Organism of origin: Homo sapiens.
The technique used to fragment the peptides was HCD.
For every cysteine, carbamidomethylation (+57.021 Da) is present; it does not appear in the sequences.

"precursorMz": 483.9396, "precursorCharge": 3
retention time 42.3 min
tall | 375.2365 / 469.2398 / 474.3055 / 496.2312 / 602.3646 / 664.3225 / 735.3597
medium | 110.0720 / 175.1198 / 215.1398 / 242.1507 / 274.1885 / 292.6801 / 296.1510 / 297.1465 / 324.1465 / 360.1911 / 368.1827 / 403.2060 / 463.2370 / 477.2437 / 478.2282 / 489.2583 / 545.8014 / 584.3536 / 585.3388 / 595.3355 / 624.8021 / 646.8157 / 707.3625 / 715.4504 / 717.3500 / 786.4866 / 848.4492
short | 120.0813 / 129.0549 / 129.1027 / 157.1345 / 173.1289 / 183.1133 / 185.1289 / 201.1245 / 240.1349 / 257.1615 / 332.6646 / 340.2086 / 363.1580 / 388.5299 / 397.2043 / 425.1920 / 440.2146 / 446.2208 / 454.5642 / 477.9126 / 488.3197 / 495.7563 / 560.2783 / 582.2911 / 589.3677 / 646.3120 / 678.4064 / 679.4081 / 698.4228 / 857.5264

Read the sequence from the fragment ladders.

For precursor m/z 483.9396 and charge 3+: neutral mass 1448.797 Da.

In the y series, reading runs from the C-terminus and begins at water plus a proton (19.018):
y1 175.1198: +156.1020 = R
y2 274.1885: +99.0687 = V
y3 375.2365: +101.0480 = T
y4 474.3055: +99.0690 = V
y5 602.3646: +128.0591 = Q
y6 715.4504: +113.0858 = L/I
y7 786.4866: +71.0362 = A
y8 857.5264: +71.0398 = A
Remaining mass between the last y ion and MH+: 592.28 = a gap (residues unknown)

Starting from a proton (1.007), the b series reads from the N-terminus:
b2 324.1465: +323.1392 = maybe H + W; order not shown
b3 425.1920: +101.0455 = T
b4 496.2312: +71.0392 = A
b6 664.3225: +168.0913 = maybe A + P; order not shown
b7 735.3597: +71.0372 = A
b8 848.4492: +113.0895 = L/I

The complement of y 857.5264 lies 97.05 from b 496.2312: P

Reading, N- to C-terminus: (323.1392 Da)TAPAALQVTVR (unresolved stretches are given as masses). I and L are not distinguished.

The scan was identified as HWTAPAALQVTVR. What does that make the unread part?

323.1392 Da is HW, whose residues add up to 323.138.
Its calculated mass is 1448.789 Da, and the precursor gives 1448.797.

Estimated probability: 99%
Ions assigned: imm(H) (110.0720), int AL-28 (157.1345), int VT-28 (173.1289), y1 (175.1198), int VT-18 (183.1133), int AL (185.1289), int VT (201.1245), int APA (240.1349), int LQ (242.1507), y2-17 (257.1615), y2 (274.1885), y5-18^2 (292.6801), a2 (296.1510), b5^2 (297.1465), b2 (324.1465), b6^2 (332.6646), b7^2 (368.1827), y3 (375.2365), a3 (397.2043), b3 (425.1920), y4 (474.3055), b4 (496.2312), y5-18 (584.3536), y5-17 (585.3388), y5 (602.3646), b6-18 (646.3120), b6 (664.3225), y6-17 (698.4228), a7 (707.3625), y6 (715.4504), b7-18 (717.3500), b7 (735.3597), y7 (786.4866), b8 (848.4492), y8 (857.5264)